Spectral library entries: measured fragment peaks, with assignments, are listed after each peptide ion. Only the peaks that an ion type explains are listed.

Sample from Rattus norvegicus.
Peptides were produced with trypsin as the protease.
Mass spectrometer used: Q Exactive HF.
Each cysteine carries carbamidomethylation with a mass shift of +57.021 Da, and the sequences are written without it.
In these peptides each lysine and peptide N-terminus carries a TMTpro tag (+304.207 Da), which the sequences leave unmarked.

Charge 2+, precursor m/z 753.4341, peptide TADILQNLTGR
1505.861 = 100 <p>
1100.607 = 6 <y10>
1060.596 = 4 <b7>
1029.569 = 4 <y9>
946.552 = 3 <b6>
914.541 = 24 <y8>
818.494 = 7 <b5>
801.457 = 3 <y7>
744.429 = 3 <p-H2O^2+>
705.411 = 9 <b4>
688.374 = 2 <y6>
592.326 = 10 <b3>
560.316 = 2 <y5>
543.288 = 2 <y5-NH3>
406.262 = 3 <b1>
305.214 = 4 <whole tag>
175.119 = 5 <y1>
Match probability: 99%

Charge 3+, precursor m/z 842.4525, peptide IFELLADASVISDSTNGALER
1348.670 = 8 <y13>
1261.637 = 10 <y12>
1246.700 = 17 <b9-H2O>
1162.570 = 51 <y11>
1106.642 = 11 <b7>
1049.486 = 50 <y10>
991.616 = 20 <b6>
962.453 = 19 <y9>
920.578 = 51 <b5>
847.427 = 24 <y8>
807.493 = 100 <b4>
694.409 = 43 <b3>
565.367 = 6 <b2>
418.299 = 19 <b1>
305.214 = 6 <whole tag>
300.155 = 7 <LAD internal>
187.071 = 10 <AD internal>
175.119 = 10 <y1>
120.081 = 18 <immonium F>
Match probability: 99%

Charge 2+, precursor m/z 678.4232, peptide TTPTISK
1355.836 = 100 <p>
950.584 = 13 <y6>
905.526 = 6 <b6>
849.536 = 40 <y5>
831.524 = 2 <y5-H2O>
818.494 = 11 <b5>
800.483 = 3 <b5-H2O>
790.500 = 5 <a5>
752.484 = 3 <y4>
705.410 = 10 <b4>
651.436 = 8 <y3>
538.352 = 21 <y2>
507.310 = 21 <b2>
489.299 = 4 <b2-H2O>
479.315 = 4 <a2>
451.320 = 11 <y1>
406.262 = 17 <b1>
378.267 = 2 <a1>
305.214 = 7 <whole tag>
Match probability: 99%

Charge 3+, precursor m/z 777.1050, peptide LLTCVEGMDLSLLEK
1077.594 = 54 <b7>
891.529 = 36 <b5>
792.461 = 75 <b4>
774.449 = 16 <b4-H2O>
693.447 = 68 <y3>
632.431 = 28 <b3>
580.363 = 95 <y2>
562.352 = 17 <y2-H2O>
531.383 = 26 <b2>
451.320 = 100 <y1>
433.139 = 10 <EGMD internal>
418.299 = 30 <b1>
305.215 = 19 <whole tag>
229.118 = 11 <VE internal>
201.123 = 14 <LS internal>
Match probability: 99%

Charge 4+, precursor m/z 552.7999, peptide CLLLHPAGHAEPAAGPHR
1303.725 = 10 <b9>
1275.731 = 22 <a9>
1166.667 = 33 <b8>
1109.646 = 6 <b7>
941.556 = 19 <b5>
913.562 = 4 <a5>
905.459 = 9 <y9>
834.421 = 7 <y8>
804.497 = 34 <b4>
705.379 = 52 <y7>
691.413 = 33 <b3>
688.353 = 5 <y7-NH3>
663.418 = 4 <a3>
608.326 = 20 <y6>
578.329 = 22 <b2>
563.258 = 4 <PAGHAE internal>
537.289 = 20 <y5>
465.247 = 24 <b1>
434.215 = 7 <PAGHA internal>
409.231 = 4 <y3>
363.178 = 7 <HPAG internal>
305.214 = 9 <whole tag>
266.125 = 3 <AGH internal>
235.119 = 6 <HP internal>
226.119 = 5 <PAG internal>
175.119 = 19 <y1>
169.097 = 8 <PA internal>
141.102 = 9 <PA-CO internal>
110.071 = 100 <immonium H>
Match probability: 99%